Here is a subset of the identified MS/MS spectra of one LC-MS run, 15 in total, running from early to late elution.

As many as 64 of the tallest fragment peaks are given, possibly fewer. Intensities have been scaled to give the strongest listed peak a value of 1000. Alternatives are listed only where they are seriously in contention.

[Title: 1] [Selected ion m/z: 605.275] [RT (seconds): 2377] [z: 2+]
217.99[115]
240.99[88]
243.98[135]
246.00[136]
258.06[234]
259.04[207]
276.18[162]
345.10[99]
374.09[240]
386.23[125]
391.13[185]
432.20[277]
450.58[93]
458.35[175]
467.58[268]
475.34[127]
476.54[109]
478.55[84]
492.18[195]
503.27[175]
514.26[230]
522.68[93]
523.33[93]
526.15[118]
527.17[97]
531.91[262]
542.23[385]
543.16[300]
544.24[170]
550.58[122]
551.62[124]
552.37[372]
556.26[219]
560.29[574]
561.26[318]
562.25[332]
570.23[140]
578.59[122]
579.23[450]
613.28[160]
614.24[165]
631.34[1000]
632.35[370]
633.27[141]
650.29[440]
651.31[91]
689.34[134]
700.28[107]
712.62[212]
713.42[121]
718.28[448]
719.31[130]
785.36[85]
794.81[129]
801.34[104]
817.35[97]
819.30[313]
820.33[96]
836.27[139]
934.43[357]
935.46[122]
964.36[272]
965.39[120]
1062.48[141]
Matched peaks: y2 276.18, y3 391.13, y4 492.18, y5 579.23, y6 650.29, y8 836.27, y9 964.36, b2 246.00, b5 560.29, b6 631.34, b7 718.28, b8 819.30, b9 934.43, b10 1062.48, y2-H2O 258.06, b5-H2O 542.23, b6-H2O 613.28, b7-H2O 700.28, b8-H2O 801.34, a2 217.99, b3 or y3-NH3 374.09, b6 13C 632.35, y6 13C 651.31, b7 13C 719.31, b8 13C 820.33, b9 13C 935.46, y9 13C 965.39
Rank 1: NMKSVASTDQE (prob. 99%)
PTMs: none
Monoisotopic mass: 1208.5343 Da
Share of listed intensity explained: 54%
Backbone bonds with an ion: 8 of 10

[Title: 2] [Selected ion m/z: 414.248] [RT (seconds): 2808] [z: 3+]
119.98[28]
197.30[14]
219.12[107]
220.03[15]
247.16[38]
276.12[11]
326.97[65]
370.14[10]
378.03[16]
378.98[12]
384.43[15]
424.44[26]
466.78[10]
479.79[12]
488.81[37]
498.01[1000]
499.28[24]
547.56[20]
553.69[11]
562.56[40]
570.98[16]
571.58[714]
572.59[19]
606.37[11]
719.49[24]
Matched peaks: y5 606.37, y6 719.49, y7^2 424.44, y8^2 498.01, y9^2 571.58, b2 247.16, b9^2 547.56, y9-H2O^2 562.56, a2 219.12, imm F 119.98
Rank 1: VFFKIKKTTE (prob. 99%)
PTMs: none
Monoisotopic mass: 1239.7227 Da
Share of listed intensity explained: 87%
Backbone bonds with an ion: 6 of 9

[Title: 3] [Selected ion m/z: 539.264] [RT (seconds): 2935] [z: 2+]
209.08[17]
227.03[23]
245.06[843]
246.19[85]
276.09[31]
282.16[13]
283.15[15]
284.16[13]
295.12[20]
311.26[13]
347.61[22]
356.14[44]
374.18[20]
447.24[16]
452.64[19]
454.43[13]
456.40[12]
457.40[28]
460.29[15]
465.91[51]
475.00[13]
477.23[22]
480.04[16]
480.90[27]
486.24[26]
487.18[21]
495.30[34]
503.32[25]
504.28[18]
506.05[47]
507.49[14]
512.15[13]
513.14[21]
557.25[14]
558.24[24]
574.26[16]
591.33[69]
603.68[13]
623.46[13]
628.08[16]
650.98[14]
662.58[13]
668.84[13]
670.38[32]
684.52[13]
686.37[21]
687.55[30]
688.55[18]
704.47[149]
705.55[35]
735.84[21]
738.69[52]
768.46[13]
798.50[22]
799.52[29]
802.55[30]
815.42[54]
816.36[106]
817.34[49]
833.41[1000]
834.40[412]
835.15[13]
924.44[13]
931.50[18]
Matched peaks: y2 245.06, y3 374.18, y7 802.55, b2 276.09, b4 477.23, b5 591.33, b6 704.47, b7 833.41, y2-H2O 227.03, y3-H2O 356.14, y6-H2O 670.38, b6-H2O 686.37, b7-H2O 815.42, b7-NH3 816.36, b6 13C 705.55, b7-NH3 13C 817.34, b7 13C 834.40
Rank 1: FKNSNLEPE (prob. 99%)
PTMs: none
Monoisotopic mass: 1076.5138 Da
Share of listed intensity explained: 75%
Backbone bonds with an ion: 5 of 8

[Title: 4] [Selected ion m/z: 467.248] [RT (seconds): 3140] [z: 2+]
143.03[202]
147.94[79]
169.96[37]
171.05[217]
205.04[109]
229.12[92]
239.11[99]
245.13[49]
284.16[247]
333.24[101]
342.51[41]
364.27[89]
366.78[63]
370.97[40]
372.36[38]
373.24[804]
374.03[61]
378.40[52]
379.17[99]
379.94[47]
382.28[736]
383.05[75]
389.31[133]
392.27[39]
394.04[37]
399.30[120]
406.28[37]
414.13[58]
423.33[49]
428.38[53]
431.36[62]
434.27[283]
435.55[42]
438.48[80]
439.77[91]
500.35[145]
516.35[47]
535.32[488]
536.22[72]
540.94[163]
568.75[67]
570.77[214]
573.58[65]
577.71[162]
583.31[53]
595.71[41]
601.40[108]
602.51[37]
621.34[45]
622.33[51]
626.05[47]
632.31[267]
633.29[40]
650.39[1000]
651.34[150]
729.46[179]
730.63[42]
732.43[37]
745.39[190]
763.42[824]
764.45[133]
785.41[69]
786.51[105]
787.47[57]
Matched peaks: y2 205.04, y3 333.24, y4 434.27, y5 535.32, y6 650.39, y7 763.42, y7^2 382.28, b2 171.05, b3 284.16, b4 399.30, b5 500.35, b6 601.40, b7 729.46, b8 786.51, y6-H2O 632.31, y7-H2O 745.39, y7-H2O^2 373.24, b6-H2O 583.31, y5 13C 536.22, b6 13C 602.51, y6 13C 651.34, b7 13C 730.63, y7 13C 764.45, b8 13C 787.47
Rank 1: GIIDTTKGE (prob. 99%)
PTMs: none
Monoisotopic mass: 932.4815 Da
Share of listed intensity explained: 69%
Backbone bonds with an ion: 7 of 8

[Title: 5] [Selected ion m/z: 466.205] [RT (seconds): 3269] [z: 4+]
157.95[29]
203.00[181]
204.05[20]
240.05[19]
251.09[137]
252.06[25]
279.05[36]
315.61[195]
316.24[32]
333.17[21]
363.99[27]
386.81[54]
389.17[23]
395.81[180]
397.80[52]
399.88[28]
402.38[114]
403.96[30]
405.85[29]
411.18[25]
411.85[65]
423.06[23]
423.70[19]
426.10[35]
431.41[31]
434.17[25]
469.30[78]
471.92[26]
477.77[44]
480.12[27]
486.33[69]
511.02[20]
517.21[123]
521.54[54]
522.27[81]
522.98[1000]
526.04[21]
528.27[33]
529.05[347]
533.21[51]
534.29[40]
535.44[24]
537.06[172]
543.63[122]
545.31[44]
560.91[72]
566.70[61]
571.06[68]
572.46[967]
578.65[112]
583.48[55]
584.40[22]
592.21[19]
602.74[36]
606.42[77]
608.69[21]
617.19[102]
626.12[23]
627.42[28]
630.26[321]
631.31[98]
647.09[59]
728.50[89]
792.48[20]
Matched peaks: y3 333.17, y5 533.21, y6 630.26, y6^2 315.61, y7^2 395.81, y10^2 578.65, y12^2 728.50, y13^3 529.05, b2 279.05, b8^2 537.06, b9^2 617.19, b3-H2O 389.17, a2 251.09, y14^3 or b14^3 572.46, y6 13C 631.31
Rank 1: FMQYHIDHC(cam)PAEKGE (prob. 99%)
PTMs: carbamidomethylation on C9
Monoisotopic mass: 1860.7923 Da
Share of listed intensity explained: 47%
Backbone bonds with an ion: 7 of 14

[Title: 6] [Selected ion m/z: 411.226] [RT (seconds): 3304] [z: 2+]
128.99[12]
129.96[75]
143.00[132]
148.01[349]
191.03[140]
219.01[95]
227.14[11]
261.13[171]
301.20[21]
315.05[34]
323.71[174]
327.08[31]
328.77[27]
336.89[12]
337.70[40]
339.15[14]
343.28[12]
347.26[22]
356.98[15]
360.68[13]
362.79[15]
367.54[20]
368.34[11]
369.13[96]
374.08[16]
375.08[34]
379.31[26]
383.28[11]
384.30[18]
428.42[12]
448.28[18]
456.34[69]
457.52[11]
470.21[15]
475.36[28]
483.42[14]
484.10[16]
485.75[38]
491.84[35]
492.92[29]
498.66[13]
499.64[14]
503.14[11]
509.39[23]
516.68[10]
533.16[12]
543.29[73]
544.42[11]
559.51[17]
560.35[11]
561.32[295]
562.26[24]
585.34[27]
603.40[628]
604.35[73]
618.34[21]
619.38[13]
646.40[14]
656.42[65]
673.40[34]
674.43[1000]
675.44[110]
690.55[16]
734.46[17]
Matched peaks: y1 148.01, y2 261.13, y4 475.36, y5 603.40, b2 219.01, b3 347.26, b5 561.32, b6 674.43, y5-H2O 585.34, b5-H2O 543.29, b6-H2O 656.42, a2 191.03, b5-H2O 13C 544.42, b5 13C 562.26, y5 13C 604.35, b6 13C 675.44
Rank 1: SMKTIIE (prob. 99%)
PTMs: none
Monoisotopic mass: 820.4364 Da
Share of listed intensity explained: 70%
Backbone bonds with an ion: 4 of 6

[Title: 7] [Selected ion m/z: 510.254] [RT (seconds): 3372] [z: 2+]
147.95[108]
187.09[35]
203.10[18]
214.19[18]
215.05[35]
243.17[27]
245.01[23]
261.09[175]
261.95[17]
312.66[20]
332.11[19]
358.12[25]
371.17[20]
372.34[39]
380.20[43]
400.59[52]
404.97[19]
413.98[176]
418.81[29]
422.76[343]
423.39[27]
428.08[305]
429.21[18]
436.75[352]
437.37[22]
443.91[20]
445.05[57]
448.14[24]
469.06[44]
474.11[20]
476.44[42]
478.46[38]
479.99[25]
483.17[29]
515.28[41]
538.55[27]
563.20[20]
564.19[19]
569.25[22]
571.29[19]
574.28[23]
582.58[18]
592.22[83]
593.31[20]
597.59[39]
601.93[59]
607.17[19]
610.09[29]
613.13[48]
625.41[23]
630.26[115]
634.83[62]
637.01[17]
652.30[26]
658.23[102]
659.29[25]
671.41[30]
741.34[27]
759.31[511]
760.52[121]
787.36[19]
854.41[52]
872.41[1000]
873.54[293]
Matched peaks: y1 147.95, y2 261.09, y5 592.22, b4 428.08, b5 515.28, b6 630.26, b7 759.31, b8 872.41, b8^2 436.75, y2-H2O 243.17, y5-H2O 574.28, b7-H2O 741.34, b8-H2O 854.41, b4 13C 429.21, y5 13C 593.31, b8 13C 873.54
Rank 1: GRTISDELE (prob. 99%)
PTMs: none
Monoisotopic mass: 1018.4931 Da
Share of listed intensity explained: 61%
Backbone bonds with an ion: 5 of 8

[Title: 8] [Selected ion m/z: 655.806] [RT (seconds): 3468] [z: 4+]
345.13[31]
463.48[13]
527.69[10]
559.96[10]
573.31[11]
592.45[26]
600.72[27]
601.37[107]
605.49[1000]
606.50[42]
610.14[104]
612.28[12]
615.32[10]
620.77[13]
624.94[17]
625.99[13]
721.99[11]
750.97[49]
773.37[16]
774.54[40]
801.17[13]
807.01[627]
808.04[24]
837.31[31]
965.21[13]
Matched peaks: y21^3 750.97, y22^3 774.54, y23^3 807.01
Rank 1: TTPASSEAPEKDNFGSDISATTKHE (prob. 90%)
PTMs: none
Monoisotopic mass: 2619.1936 Da
Share of listed intensity explained: 32%
Backbone bonds with an ion: 3 of 24

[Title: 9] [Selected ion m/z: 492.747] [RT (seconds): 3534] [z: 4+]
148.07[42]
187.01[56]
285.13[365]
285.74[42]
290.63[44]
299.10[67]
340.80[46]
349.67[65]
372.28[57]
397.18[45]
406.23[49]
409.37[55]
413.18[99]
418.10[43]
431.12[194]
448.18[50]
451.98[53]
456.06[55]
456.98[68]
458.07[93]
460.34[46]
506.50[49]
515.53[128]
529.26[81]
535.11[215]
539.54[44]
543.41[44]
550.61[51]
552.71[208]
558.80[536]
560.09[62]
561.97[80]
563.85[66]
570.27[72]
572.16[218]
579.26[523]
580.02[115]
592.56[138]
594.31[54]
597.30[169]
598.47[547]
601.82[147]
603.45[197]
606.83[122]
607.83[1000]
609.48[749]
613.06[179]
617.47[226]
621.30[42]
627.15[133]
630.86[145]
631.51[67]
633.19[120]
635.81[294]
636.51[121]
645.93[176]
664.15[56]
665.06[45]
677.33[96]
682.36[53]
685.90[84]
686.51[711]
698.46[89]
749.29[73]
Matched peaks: y1 148.07, y10^2 579.26, y11^2 635.81, y12^2 686.51, y12^3 458.07, y16^3 609.48, y17^3 633.19, b4 413.18, b6 597.30, b7 698.46, b15^3 535.11, b16^3 558.80, b17^3 607.83
Rank 1: AANRAITLGDRNPHDAFE (prob. 99%)
PTMs: none
Monoisotopic mass: 1966.9609 Da
Share of listed intensity explained: 47%
Backbone bonds with an ion: 9 of 17

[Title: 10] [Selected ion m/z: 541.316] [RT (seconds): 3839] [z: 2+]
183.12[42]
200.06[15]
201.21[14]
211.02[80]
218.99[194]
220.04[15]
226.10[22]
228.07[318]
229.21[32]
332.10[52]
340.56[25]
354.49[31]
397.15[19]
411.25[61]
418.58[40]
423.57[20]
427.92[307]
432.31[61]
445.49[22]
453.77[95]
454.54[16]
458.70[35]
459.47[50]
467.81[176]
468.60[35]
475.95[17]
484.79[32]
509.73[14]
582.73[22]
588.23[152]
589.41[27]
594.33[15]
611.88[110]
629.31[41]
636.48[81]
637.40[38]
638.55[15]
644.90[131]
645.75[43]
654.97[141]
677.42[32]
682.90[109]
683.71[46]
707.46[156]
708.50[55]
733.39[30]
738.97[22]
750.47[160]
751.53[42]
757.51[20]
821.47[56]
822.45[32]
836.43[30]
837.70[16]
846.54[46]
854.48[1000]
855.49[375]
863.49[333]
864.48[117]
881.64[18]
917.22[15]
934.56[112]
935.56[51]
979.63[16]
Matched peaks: y2 218.99, y3 332.10, y6 629.31, y7 757.51, y8 854.48, y8^2 427.92, y9^2 484.79, b2 228.07, b7 750.47, b8 863.49, b9 934.56, b9^2 467.81, y8-H2O 836.43, b2-NH3 211.02, b7-NH3 733.39, b8-NH3 846.54, b7 13C 751.53, y8 13C 855.49, b8 13C 864.48, b9 13C 935.56
Rank 1: INPKSPIIAE (prob. 99%)
PTMs: none
Monoisotopic mass: 1080.6179 Da
Share of listed intensity explained: 63%
Backbone bonds with an ion: 7 of 9

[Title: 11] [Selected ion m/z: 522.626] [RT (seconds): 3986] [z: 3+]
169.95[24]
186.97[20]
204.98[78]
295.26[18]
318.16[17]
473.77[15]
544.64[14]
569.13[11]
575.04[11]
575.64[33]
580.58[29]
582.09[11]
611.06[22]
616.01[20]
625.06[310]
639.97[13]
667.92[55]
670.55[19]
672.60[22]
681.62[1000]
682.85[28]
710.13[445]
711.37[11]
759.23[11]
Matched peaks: y2 204.98, b10^2 575.64, b11^2 625.06, b12^2 681.62, b13^2 710.13, b11-H2O^2 616.01, b12-H2O^2 672.60
Rank 1: IIIRATHTQDVLGE (prob. 90%)
PTMs: none
Monoisotopic mass: 1564.8573 Da
Share of listed intensity explained: 85%
Backbone bonds with an ion: 4 of 13

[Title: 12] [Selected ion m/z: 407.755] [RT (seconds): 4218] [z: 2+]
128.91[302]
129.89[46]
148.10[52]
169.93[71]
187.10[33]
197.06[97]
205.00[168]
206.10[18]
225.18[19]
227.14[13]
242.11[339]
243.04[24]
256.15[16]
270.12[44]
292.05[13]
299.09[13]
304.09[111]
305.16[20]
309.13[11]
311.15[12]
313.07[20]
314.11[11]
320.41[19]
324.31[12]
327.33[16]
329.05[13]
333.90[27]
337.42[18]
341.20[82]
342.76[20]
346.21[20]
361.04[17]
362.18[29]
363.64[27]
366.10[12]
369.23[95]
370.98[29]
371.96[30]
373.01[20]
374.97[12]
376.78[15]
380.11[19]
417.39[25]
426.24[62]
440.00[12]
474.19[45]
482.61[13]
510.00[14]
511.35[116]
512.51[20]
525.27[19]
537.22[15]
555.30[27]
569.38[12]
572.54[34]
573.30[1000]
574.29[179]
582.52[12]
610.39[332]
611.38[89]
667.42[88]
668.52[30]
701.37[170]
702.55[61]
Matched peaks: y1 148.10, y2 205.00, y3 304.09, y5 474.19, y6 573.30, y7 701.37, b2 242.11, b3 341.20, b5 511.35, b6 610.39, b7 667.42, y2-H2O 187.10, y6-H2O 555.30, b5 13C 512.51, y6 13C 574.29, b6 13C 611.38, b7 13C 668.52, y7 13C 702.55
Rank 1: IKVGLVGE (prob. 99%)
PTMs: none
Monoisotopic mass: 813.4960 Da
Share of listed intensity explained: 67%
Backbone bonds with an ion: 6 of 7

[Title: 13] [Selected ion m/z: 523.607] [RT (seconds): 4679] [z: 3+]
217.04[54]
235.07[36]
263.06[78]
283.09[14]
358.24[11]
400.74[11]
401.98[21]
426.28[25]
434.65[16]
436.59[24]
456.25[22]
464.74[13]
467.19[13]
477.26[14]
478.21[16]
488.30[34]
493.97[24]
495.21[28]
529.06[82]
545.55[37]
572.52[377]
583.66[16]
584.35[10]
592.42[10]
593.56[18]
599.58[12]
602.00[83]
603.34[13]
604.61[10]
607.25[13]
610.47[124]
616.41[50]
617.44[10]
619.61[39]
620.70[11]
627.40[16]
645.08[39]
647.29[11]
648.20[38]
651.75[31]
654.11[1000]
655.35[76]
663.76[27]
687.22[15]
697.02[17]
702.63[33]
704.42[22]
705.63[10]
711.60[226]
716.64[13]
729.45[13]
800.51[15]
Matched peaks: y4 488.30, y5 616.41, y10^2 529.06, y11^2 572.52, y12^2 654.11, b2 263.06, b3 426.28, b4-H2O 495.21, a2 235.07, y13^2 or b13^2 711.60, y5 13C 617.44
Rank 1: FDYSGAQAIKALRE (prob. 99%)
PTMs: none
Monoisotopic mass: 1567.7995 Da
Share of listed intensity explained: 66%
Backbone bonds with an ion: 5 of 13

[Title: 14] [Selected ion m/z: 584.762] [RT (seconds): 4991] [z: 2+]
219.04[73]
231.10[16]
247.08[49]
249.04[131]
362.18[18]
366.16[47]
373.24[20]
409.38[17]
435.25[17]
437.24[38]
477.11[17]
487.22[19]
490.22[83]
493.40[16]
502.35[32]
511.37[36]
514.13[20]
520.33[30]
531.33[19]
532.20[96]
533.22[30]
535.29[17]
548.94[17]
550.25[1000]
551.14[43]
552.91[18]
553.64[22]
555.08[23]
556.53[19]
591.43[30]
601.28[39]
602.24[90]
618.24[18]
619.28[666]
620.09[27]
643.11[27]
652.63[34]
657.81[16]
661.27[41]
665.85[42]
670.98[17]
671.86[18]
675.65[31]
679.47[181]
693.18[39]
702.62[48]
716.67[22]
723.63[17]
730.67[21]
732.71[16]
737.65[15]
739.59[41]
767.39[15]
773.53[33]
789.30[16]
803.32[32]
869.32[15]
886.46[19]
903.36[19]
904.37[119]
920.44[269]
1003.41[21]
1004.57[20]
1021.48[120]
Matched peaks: y2 249.04, y5 550.25, y6 679.47, b2 247.08, b4 490.22, b5 619.28, b8 920.44, y5-H2O 532.20, y6-H2O 661.27, y8-H2O 904.37, b5-H2O 601.28, b5-NH3 602.24, y9 or b9 1021.48, y5-H2O 13C 533.22, y5 13C 551.14, b5 13C 620.09
Rank 1: FVDQEPGFTE (prob. 98%)
PTMs: none
Monoisotopic mass: 1167.5084 Da
Share of listed intensity explained: 71%
Backbone bonds with an ion: 4 of 9

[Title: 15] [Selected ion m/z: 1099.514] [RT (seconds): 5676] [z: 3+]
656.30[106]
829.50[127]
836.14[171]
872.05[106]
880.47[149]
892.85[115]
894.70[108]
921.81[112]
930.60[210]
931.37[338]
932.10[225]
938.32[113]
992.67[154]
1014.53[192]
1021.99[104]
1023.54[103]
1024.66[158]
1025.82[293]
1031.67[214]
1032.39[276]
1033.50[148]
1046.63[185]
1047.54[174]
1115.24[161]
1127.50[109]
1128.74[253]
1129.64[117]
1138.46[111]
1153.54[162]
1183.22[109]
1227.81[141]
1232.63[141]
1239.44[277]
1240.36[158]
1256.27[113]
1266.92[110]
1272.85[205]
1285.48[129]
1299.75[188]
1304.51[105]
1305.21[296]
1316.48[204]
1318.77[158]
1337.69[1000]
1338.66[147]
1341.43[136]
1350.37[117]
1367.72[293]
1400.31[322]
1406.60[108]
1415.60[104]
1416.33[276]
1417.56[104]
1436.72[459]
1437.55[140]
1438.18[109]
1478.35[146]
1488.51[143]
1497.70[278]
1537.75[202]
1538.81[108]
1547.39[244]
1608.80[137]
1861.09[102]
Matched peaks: y10 1023.54, y15 1436.72, y16 1537.75, y17 1608.80, b7 656.30, b10 931.37, b11 1032.39, b15 1415.60, b19^2 880.47, b25-H2O^2 1128.74, b27-H2O^2 1227.81, b11 13C 1033.50, y15 13C 1437.55, y16 13C 1538.81
Rank 1: AAAEPSESTSTPTNASSVATPSGTAPTSASLYVGE (prob. 90%)
PTMs: none
Monoisotopic mass: 3295.5216 Da
Share of listed intensity explained: 23%
Backbone bonds with an ion: 8 of 34

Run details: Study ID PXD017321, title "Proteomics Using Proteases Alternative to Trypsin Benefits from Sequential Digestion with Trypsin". The sample was sourced from Schizosaccharomyces pombe OY26. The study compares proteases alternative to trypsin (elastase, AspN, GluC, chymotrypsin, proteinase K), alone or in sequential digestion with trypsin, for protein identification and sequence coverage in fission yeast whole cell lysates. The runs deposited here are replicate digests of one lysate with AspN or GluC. The sample: strain: oy26; material: whole cell lysate; extract: in-gel digest with GluC. The proteins underwent Glu-C digestion. Acquisition: CID on LTQ Orbitrap Elite. Low-resolution MS/MS; allow 0.5 m/z on fragment masses.